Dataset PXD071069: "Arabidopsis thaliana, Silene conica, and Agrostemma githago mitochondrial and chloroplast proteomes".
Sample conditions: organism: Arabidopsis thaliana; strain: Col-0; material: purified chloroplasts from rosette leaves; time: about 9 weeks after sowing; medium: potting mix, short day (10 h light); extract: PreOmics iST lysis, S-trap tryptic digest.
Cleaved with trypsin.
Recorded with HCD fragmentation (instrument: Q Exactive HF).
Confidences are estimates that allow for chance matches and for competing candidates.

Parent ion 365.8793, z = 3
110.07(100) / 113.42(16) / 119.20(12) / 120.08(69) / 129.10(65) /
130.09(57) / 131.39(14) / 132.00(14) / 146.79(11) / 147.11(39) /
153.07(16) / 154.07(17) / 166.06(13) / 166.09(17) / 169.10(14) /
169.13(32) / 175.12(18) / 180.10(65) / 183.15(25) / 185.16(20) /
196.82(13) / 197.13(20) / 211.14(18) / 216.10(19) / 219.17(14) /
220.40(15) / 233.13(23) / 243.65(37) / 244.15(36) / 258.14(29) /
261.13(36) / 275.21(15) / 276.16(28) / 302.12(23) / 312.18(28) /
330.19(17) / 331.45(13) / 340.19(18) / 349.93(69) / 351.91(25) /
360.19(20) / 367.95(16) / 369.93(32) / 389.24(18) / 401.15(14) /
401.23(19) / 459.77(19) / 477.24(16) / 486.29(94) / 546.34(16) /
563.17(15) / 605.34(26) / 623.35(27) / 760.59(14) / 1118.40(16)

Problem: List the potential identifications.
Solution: LM(ox)LVHPLEK
Match confidence: confident, 99%

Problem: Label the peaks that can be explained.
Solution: 110.07: H immonium; 129.10: y1-18; 130.09: y1-17; 147.11: y1; 197.13: b2-64; 233.13: a2; 243.65: y4^2; 258.14: y2-18; 261.13: b2; 276.16: y2; 312.18: y5^2; 340.19: PLE internal; 360.19: M(ox)LV internal; 389.24: y3; 477.24: HPLE internal; 486.29: y4; 546.34: b5-64; 605.34: y5-18; 623.35: y5

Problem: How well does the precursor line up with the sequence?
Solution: The calculated m/z comes out at 365.8792, for an error of +0.2 ppm.